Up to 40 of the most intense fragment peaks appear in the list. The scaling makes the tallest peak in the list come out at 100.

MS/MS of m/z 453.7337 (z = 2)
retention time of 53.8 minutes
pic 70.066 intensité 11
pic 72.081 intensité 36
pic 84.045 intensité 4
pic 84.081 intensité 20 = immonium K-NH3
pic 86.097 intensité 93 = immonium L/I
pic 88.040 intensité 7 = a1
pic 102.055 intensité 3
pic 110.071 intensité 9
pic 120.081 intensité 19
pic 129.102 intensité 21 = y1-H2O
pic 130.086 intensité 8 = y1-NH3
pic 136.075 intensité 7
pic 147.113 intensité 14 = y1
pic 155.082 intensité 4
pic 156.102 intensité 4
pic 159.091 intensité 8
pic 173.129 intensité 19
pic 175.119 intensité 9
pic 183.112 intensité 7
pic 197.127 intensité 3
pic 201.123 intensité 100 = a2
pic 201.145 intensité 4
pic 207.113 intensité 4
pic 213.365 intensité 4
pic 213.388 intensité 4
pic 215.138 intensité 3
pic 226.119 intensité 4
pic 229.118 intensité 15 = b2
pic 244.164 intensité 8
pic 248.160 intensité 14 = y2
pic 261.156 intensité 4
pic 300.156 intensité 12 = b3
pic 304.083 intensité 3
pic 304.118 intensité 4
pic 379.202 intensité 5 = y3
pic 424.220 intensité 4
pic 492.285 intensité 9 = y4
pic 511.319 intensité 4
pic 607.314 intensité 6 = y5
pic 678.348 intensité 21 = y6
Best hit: DIADLMTK, probability 0.99
Modifications: none
Elemental formula: C38H67N9O14S
Share of listed intensity explained: 64%
Cleavages seen: 6 of 7
Neutral mass: 905.453 Da
Residues whose order the peaks leave open: D1-I2

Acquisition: Sampled organism(s): Maribacter sp. MAR_2009_72. Experimental condition: strain: MAR_2009_72 (DSM 29384); material: cells; medium: HaHa_100V with 0.3 g/L casamino acids; treatment: galactose; dose: 2 g/L; time: harvest at OD600 0.25. Protein cleavage by trypsin. These are HCD spectra acquired on Q Exactive HF.